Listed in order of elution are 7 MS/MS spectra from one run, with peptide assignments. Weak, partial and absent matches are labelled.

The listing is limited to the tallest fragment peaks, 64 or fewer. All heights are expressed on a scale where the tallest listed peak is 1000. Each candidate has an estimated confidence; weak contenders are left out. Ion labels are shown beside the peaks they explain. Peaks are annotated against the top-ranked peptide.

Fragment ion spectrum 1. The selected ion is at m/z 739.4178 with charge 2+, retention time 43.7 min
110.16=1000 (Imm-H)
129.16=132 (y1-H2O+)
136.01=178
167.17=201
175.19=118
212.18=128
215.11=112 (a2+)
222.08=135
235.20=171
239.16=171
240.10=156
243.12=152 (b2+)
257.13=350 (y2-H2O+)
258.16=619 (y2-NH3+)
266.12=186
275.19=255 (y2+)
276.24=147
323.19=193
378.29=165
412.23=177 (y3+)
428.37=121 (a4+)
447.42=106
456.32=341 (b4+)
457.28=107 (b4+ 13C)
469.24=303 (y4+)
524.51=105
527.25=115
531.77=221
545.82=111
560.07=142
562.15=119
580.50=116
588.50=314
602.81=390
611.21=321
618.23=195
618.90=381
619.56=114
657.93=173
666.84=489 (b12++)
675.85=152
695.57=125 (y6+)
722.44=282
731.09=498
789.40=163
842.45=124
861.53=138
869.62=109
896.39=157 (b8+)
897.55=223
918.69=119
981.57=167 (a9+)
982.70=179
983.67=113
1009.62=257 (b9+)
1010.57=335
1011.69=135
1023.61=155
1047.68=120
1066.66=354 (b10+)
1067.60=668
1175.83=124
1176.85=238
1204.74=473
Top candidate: LEGRPVMIIGHQK (confident)
Molecular formula: C65H112N20O17S; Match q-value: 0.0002; Observed mass: 1476.821 Da; Residues whose order the peaks leave open: L1-E2, G3-R4, P5-M7

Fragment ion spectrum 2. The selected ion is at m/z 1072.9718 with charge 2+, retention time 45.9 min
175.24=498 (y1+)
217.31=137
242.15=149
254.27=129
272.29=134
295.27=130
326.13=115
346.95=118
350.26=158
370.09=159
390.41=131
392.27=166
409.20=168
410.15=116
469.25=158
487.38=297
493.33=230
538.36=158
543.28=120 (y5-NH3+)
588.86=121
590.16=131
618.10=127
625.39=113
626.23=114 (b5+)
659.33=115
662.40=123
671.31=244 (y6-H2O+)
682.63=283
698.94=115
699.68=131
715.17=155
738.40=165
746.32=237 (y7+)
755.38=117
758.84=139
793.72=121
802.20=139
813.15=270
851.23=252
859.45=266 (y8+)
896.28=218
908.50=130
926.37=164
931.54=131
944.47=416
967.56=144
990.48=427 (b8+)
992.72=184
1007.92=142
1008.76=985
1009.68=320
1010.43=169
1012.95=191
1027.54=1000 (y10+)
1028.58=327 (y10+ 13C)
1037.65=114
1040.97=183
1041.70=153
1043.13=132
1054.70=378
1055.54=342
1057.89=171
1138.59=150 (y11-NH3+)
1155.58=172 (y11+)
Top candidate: M[Oxidation]ESDM[Oxidation]HNLQPAIGEVNGDR (fairly confident)
Molecular formula: C85H137N27O34S2; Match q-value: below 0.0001; Observed mass: 2143.929 Da; Residues whose order the peaks leave open: M1-M5, H6-L8, P10-A11, G13-D18

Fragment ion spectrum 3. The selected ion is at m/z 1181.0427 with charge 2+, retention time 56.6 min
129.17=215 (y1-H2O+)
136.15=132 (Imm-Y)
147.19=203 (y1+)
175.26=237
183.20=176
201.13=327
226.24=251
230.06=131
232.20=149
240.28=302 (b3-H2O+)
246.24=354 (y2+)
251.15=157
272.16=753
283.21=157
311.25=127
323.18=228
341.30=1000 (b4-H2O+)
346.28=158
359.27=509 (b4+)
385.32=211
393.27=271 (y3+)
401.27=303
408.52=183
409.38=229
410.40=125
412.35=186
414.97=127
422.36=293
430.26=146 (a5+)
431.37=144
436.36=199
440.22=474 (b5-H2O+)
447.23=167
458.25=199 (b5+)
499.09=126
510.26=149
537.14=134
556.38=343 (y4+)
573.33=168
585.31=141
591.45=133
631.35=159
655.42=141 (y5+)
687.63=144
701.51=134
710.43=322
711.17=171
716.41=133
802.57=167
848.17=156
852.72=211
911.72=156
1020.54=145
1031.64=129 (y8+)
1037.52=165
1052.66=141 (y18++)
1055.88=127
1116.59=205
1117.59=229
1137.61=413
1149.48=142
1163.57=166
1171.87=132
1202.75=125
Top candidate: GTVTVYDSQGNAHDM[Oxidation]NVYFVK (fairly confident)
Molecular formula: C103H153N27O35S; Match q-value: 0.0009; Observed mass: 2360.071 Da; Residues whose order the peaks leave open: G1-V3, Y6-H13, D14-N16

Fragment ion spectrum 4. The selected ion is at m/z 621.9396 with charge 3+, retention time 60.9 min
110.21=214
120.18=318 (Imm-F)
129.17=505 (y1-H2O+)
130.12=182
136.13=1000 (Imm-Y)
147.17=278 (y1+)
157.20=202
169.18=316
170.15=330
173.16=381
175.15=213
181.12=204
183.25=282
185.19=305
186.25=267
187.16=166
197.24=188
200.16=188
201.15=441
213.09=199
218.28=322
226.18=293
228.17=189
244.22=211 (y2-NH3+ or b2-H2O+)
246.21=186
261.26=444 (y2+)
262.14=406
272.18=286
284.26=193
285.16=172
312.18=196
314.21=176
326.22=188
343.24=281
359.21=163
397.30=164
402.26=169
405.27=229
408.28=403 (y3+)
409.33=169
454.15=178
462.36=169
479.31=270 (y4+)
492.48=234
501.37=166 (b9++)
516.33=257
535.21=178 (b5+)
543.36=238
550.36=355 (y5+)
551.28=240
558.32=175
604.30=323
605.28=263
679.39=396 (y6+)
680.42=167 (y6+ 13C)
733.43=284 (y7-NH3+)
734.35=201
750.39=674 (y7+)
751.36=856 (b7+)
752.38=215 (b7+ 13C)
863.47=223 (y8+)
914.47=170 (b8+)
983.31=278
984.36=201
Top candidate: NM[Oxidation]SADTDYSIAEAAFNK (confident)
Molecular formula: C78H118N20O31S; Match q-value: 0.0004; Observed mass: 1862.797 Da; Residues whose order the peaks leave open: N1-D5, T6-D7

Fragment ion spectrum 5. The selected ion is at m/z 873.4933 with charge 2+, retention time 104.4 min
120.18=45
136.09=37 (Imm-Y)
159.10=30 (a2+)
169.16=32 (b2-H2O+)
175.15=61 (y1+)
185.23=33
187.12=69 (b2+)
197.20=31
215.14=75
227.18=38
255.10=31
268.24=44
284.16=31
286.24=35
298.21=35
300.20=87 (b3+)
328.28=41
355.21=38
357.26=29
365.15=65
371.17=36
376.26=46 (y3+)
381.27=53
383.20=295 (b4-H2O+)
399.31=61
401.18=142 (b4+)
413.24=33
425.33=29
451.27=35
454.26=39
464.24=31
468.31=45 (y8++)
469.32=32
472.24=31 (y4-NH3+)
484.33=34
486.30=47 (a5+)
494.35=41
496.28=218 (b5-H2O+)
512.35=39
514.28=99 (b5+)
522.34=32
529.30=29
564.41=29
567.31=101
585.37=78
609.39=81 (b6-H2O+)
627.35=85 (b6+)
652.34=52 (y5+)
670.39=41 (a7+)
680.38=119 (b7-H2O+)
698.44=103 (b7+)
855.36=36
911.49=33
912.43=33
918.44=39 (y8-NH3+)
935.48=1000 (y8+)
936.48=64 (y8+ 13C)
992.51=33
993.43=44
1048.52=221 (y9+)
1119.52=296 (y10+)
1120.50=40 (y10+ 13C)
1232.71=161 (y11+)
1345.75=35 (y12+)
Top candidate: DALTLLAIPSVYLSNR (tentative); alternatively DALTILAIPSVYLSNR (tentative)
I/L variants: identical fragment masses.
Observed mass: 1744.972 Da

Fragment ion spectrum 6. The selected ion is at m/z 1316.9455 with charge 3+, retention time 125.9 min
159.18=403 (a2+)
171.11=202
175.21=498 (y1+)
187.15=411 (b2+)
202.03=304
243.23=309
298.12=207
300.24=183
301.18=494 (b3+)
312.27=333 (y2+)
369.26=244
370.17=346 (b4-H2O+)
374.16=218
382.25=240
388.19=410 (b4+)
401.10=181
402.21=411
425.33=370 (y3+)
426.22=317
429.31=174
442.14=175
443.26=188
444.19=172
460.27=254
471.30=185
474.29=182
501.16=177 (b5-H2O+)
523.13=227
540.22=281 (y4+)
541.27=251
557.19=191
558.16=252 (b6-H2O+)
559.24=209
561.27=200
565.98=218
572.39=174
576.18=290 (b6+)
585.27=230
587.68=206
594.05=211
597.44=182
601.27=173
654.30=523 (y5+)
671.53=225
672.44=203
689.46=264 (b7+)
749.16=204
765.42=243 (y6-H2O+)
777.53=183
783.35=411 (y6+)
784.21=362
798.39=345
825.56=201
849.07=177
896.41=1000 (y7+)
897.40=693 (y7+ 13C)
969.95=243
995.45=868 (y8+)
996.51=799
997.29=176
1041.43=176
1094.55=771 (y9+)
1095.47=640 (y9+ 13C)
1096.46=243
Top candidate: SVNSMGLGM[Oxidation]M[Oxidation]GGGSLDDALGELETGSADAVVVLENDLHR (fairly confident)
Molecular formula: C161H266N46O63S3; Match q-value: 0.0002; Observed mass: 3947.815 Da; Residues whose order the peaks leave open: S1-V2, M5-G6, G8-V30

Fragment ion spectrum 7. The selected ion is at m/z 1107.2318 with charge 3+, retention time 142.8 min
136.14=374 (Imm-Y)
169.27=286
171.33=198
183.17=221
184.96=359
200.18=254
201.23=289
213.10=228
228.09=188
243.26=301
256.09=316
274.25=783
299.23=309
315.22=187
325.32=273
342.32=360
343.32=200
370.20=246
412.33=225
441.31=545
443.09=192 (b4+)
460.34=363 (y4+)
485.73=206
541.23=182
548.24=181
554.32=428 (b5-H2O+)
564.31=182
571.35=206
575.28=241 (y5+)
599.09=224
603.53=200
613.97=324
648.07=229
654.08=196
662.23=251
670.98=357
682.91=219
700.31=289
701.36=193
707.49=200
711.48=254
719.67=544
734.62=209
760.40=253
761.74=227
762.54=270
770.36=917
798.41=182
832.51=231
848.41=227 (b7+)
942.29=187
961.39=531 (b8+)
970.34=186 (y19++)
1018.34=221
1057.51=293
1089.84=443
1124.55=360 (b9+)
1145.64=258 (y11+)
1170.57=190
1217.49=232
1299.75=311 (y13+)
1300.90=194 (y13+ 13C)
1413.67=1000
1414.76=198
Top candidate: [Gln->pyro-Glu]-QHGHEEFIYLSGGILEVQPGSVTVLADTAIR (fairly confident)
Molecular formula: C149H231N39O47; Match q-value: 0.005; Observed mass: 3318.674 Da; Residues whose order the peaks leave open: Q1-H4, E5-F7, L10-G12, G13-Q18, P19-G20, S21-A26, T28-R31

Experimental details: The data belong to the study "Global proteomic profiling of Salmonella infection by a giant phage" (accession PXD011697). Sample conditions: organism: Salmonella enterica serovar Typhimurium; material: cells; medium: M9CA medium with glucose. The protease here was trypsin. Note that the instrument was Orbitrap Fusion Lumos. Fragment m/z values are accurate only to about 0.5.